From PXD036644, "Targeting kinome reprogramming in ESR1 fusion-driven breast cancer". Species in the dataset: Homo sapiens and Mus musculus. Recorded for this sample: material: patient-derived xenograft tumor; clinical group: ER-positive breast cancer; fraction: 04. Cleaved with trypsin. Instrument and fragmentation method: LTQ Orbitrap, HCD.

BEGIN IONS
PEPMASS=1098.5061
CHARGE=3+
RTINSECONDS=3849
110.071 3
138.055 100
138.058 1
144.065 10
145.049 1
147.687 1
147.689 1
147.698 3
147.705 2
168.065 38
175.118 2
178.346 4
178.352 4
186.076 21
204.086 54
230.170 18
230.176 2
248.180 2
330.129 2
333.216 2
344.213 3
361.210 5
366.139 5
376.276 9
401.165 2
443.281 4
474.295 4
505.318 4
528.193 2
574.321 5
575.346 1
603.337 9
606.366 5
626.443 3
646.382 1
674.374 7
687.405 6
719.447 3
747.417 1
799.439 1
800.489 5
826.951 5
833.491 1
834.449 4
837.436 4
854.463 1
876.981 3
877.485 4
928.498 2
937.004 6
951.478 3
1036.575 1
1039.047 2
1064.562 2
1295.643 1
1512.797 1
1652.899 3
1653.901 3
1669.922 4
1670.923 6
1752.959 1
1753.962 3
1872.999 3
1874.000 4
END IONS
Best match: [TMT6plex]-MLEAYN[Glycan:HexNAc4Hex5]LTEK[TMT6plex] at M+1
Estimated confidence: 0.90
Not ruled out: -
Mods: a TMT 6/10/11-plex tag on the N-terminus, an N-glycan of composition HexNAc4Hex5 on N6 and a TMT 6/10/11-plex tag on K10; Measured neutral mass: 3292.496 Da (M+1 peak); Order not fixed by the main ion series: none
Labelled peaks: 138.055 (HexNAc fragment) | 144.065 (HexNAc fragment) | 168.065 (HexNAc-2H2O) | 186.076 (HexNAc-H2O) | 204.086 (HexNAc) | 230.170 (whole tag) | 333.216 (a1) | 361.210 (b1) | 366.139 (HexHexNAc) | 376.276 (y1) | 474.295 (b2) | 505.318 (y2) | 528.193 (Hex2HexNAc) | 575.346 (a3) | 603.337 (b3) | 606.366 (y3) | 646.382 (a4) | 674.374 (b4) | 719.447 (y4) | 833.491 (y5) | 837.436 (b5) | 937.004 (Y1 2+) | 951.478 (b6) | 1036.575 (a7) | 1064.562 (b7) | 1669.922 (Y0) | 1670.923 (Y0 isotope) | 1872.999 (Y1) | 1874.000 (Y1 isotope)